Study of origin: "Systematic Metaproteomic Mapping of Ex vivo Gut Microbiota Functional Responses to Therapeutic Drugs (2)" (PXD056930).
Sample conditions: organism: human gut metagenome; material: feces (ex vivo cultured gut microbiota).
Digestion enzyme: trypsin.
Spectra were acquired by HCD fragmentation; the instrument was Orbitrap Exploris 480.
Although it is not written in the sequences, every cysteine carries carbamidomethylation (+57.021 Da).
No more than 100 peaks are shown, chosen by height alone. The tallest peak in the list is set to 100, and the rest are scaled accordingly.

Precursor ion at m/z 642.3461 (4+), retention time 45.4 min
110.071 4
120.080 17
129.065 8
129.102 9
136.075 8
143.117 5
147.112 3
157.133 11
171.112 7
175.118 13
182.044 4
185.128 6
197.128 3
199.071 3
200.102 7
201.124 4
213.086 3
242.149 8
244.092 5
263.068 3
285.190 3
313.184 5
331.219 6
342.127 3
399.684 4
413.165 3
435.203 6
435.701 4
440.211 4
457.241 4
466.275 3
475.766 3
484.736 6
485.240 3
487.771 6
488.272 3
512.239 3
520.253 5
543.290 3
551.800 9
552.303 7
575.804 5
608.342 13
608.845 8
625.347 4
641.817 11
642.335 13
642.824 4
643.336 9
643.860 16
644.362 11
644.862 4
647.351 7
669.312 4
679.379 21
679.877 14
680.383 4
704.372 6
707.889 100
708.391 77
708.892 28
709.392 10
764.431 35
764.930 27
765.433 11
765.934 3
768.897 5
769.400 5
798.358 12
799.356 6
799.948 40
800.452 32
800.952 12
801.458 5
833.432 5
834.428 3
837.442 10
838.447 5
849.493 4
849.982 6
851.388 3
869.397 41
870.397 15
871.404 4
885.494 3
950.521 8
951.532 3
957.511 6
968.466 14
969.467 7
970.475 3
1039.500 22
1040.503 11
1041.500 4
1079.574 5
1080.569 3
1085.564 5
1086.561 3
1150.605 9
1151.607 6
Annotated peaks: 175.118 y1 +R | 331.219 y2 +R | 487.771 y9^2 | 551.800 y10^2 +Q | 608.342 y11^2 +I | 679.379 y13^2 +AA | 707.889 y14^2 +G | 764.431 y15^2 +I | 799.948 y16^2 +A | 457.241 b4 | 669.312 b6 +PD | 798.358 b7 +E | 399.684 b7^2 | 869.397 b8 +A | 435.203 b8^2 | 968.466 b9 +V | 484.736 b9^2 | 1039.500 b10 +A | 520.253 b10^2 | 957.511 y9-17 | 1085.564 y10-17 | 543.290 y10-17^2 | 440.211 b4-17 | 851.388 b8-18 | 129.065 internal GA | 143.117 internal AV-28 | 157.133 internal AI-28 | 171.112 internal AV | 185.128 internal AI | 200.102 internal GAA | 213.086 internal PD | 242.149 internal IQ | 313.184 internal AIQ | 342.127 internal PDE | 413.165 internal PDEA | 435.701 b8^2 iso1 | 485.240 b9^2 iso1 | 488.272 y9^2 iso1 | 552.303 y10^2 iso1 | 608.845 y11^2 iso1 | 679.877 y13^2 iso1 | 680.383 y13^2 iso2 | 708.391 y14^2 iso1 | 708.892 y14^2 iso2 | 709.392 y14^2 iso3 | 764.930 y15^2 iso1 | 765.433 y15^2 iso2 | 765.934 y15^2 iso3 | 799.356 b7 iso1 | 800.452 y16^2 iso1 | 800.952 y16^2 iso2 | 801.458 y16^2 iso3 | 870.397 b8 iso1 | 871.404 b8 iso2 | 969.467 b9 iso1 | 970.475 b9 iso2 | 1040.503 b10 iso1 | 1041.500 b10 iso2 | 1086.561 y10-17 iso1
First choice: KDVNPDEAVAIGAAIQGSVLTGERR
Chance of being right: 99%
PTMs: none; Molecular formula: C108H184N34O38; Theoretical neutral mass: 2565.3511 Da; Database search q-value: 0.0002; Measured neutral mass: 2565.355 Da